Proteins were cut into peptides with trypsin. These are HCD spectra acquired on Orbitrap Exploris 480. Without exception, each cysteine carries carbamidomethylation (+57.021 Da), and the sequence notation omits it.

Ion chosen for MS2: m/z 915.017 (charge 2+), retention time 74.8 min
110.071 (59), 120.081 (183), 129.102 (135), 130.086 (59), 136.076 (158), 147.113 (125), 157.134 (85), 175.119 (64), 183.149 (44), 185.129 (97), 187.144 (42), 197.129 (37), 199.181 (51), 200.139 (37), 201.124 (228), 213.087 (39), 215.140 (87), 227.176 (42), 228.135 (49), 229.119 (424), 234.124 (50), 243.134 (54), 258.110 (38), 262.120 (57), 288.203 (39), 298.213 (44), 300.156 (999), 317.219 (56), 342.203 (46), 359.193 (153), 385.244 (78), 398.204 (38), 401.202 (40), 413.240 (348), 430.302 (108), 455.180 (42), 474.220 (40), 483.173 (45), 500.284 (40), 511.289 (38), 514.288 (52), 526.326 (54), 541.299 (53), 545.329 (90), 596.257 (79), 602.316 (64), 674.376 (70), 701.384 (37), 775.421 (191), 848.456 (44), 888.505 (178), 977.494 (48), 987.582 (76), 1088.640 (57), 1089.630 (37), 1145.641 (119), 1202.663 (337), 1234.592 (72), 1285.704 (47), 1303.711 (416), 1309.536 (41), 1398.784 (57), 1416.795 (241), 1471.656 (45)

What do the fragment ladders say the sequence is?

The uncharged mass of the precursor at m/z 915.017 (2+) is 1828.019 Da.

y ions, from the C-terminus, starting at water plus a proton (19.018):
y1 147.113: +128.095 = K
y3 317.219: +170.106 = possibly A + V, or G + L/I
y4 430.302: +113.083 = L/I
y5 545.329: +115.027 = D
y6 674.376: +129.047 = E
y7 775.421: +101.045 = T
y8 888.505: +113.084 = L/I
y9 987.582: +99.077 = V
y11 1145.641: +158.059 = possibly A + S, or G + T
y12 1202.663: +57.022 = G
y13 1303.711: +101.048 = T
y14 1416.795: +113.084 = L/I
From the last y ion to the whole peptide (MH+): 412.23 = an unread stretch

The b series goes from the N-terminus, and its starting value is a proton (1.007):
b2 229.119: +228.112 = possibly D + L/I, or E + V, or M + P
b3 300.156: +71.037 = A
b4 413.240: +113.084 = L/I
b5 526.326: +113.086 = L/I

Partial sequence: [228.112]ALLTG[158.059]VLTEDL[170.106]K. Read L as L or I.

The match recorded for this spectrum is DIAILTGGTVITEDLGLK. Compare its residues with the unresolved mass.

The gap of 228.112 is DI, calculated 228.111.
The gap of 158.059 is GT, calculated 158.069.
The gap of 170.106 is GL, calculated 170.106.
Peptide mass: 1828.019 Da (calculated).

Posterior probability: 99%
Annotation: y1 +K 147.113, y3 +GL 317.219, y4 +L 430.302, y5 +D 545.329, y6 +E 674.376, y7 +T 775.421, y8 +I 888.505, y9 +V 987.582, y11 +GT 1145.641, y12 +G 1202.663, y13 +T 1303.711, y14 +L 1416.795, b2 +DI 229.119, b3 +A 300.156, b4 +I 413.240, b5 +L 526.326, y1-H2O 129.102, y1-NH3 130.086, y13-H2O 1285.704, y14-H2O 1398.784, a2 201.124, a4 385.244, int(IA-CO) 157.134, int(IA) 185.129, int(LT-CO) 187.144, int(LT-H2O) 197.129, int(IL-CO) 199.181, int(LT) 215.140, int(IL) 227.176, int(IAI) 298.213